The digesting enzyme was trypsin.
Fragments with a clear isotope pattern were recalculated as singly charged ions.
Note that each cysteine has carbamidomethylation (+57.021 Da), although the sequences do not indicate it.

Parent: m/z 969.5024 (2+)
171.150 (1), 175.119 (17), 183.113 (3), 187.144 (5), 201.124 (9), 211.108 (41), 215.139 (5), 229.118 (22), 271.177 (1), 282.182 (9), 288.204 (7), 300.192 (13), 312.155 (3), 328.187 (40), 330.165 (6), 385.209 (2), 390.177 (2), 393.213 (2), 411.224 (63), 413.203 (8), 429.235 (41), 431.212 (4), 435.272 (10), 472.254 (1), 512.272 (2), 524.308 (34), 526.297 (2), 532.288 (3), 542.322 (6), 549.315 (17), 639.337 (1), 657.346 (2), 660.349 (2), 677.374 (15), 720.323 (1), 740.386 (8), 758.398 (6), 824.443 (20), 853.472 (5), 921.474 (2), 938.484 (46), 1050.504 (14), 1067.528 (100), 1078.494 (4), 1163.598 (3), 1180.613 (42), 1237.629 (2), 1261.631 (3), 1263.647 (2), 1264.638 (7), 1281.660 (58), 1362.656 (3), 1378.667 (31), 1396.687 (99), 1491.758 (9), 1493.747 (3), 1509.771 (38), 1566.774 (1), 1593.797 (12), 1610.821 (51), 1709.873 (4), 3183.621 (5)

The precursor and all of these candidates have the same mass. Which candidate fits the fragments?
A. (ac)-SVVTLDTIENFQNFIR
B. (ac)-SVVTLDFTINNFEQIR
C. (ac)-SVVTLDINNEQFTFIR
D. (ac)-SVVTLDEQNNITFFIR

Answer: A
Ion types: b and y; matched: 21 for A, 12 for B, 13 for C and 13 for D.

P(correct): 99%
Ion assignments: y1 175.119; internal TL-CO 187.144; a2 201.124; b2-H2O 211.108; internal TL 215.139; b2 229.118; y2-NH3 271.177; y2 288.204; a3 300.192; internal TLD-H2O 312.155; b3 328.187; internal TLD 330.165; internal NFQ 390.177; b4-H2O 411.224; b4 429.235; internal TLDT 431.212; y3 435.272; b5-H2O 524.308; y4-NH3 532.288; b5 542.322; y4 549.315; b6-H2O 639.337; b6 657.346; y5-NH3 660.349; y5 677.374; b7-H2O 740.386; b7 758.398; y6 824.443; b8-H2O 853.472; y7 938.484; y8-NH3 1050.504; y8 1067.528; y9 1180.613; b11 1261.631; y10-H2O 1263.647; y10-NH3 1264.638; y10 1281.660; y11-H2O 1378.667; y11 1396.687; y12-H2O 1491.758; y12 1509.771; y13-NH3 1593.797; y13 1610.821; y14 1709.873